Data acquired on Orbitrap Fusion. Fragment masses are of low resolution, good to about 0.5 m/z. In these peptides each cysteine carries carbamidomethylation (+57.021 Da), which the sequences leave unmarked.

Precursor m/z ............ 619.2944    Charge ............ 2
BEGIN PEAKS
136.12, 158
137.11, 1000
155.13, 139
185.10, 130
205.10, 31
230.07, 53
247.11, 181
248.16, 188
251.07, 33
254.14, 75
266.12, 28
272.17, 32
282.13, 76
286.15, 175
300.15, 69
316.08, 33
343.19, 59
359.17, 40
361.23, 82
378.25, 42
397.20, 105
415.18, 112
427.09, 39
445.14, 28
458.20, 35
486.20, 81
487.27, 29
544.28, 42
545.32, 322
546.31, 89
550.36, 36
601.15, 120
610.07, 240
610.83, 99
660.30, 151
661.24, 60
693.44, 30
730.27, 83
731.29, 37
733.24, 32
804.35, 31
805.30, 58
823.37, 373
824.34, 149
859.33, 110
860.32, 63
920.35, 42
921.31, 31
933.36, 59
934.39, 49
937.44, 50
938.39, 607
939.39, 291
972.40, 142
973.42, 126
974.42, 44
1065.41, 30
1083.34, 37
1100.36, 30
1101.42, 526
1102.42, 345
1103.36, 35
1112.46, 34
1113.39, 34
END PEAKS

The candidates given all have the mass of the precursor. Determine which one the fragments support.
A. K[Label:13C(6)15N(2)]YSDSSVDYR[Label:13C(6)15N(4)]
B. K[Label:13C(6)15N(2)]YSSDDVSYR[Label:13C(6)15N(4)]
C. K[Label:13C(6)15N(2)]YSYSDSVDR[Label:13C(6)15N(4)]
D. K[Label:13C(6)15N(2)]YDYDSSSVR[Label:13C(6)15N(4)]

It is D, K[Label:13C(6)15N(2)]YDYDSSSVR[Label:13C(6)15N(4)].

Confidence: high
Explained peaks:
imm(Y)	136.12
y1	185.10
y2-H2O	266.12
a2	272.17
b2-H2O	282.13
b2	300.15
b3-H2O	397.20
b3	415.18
y4	458.20
y5	545.32
y5 iso1	546.31
a4	550.36
precursor-H2O^2+	610.07
y6	660.30
y6 iso1	661.24
y7-H2O	805.30
y7	823.37
y7 iso1	824.34
y8-H2O	920.35
b8-NH3	937.44
y8	938.39
y8 iso1	939.39
y9	1101.42
y9 iso1	1102.42